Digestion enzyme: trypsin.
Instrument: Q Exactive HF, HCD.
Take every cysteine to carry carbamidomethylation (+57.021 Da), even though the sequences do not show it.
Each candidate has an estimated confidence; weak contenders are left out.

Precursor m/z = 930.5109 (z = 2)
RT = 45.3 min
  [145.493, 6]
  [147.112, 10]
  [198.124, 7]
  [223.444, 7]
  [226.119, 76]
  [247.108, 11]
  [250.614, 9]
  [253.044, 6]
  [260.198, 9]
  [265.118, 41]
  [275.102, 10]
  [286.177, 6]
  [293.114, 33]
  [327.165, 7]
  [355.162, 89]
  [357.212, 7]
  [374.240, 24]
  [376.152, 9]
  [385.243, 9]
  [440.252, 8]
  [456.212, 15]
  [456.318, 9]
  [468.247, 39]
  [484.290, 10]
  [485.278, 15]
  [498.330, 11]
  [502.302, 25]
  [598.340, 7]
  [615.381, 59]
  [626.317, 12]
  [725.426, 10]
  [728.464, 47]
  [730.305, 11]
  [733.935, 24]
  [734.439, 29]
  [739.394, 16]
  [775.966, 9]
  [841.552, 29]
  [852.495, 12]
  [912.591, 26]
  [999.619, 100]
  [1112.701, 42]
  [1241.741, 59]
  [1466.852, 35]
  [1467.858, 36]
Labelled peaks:
ion	m/z
y9	999.62
int. PQE	355.16
int. PQ	226.12
y11	1241.74
y5	615.38
y6	728.46
y10	1112.70
a2	265.12
int. PQEI	468.25
y13+i	1467.86
y13	1466.85
b2	293.11
y7	841.55
y13^2+i	734.44
y8	912.59
y4	502.30
y3	374.24
y13^2	733.94
int. TPQE	456.21
y4-NH3	485.28
int. PQEISA	626.32
b6-H2O	730.31
b2-H2O	275.10
y4-H2O	484.29
y13-NH3^2	725.43
y1	147.11
int. ISAI	385.24
y2	260.20
b3-H2O	376.15
int. PQ-CO	198.12
y3-NH3	357.21
int. TPQ	327.17
Assignment: EYTPQEISAIILQNLK
Assignment confidence: firm, 99%
Alternative assignments: none
Precursor error: +1.7 ppm; Explained intensity: 89%; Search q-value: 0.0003; Stretches of unproven order: E1-Y2, P4-Q5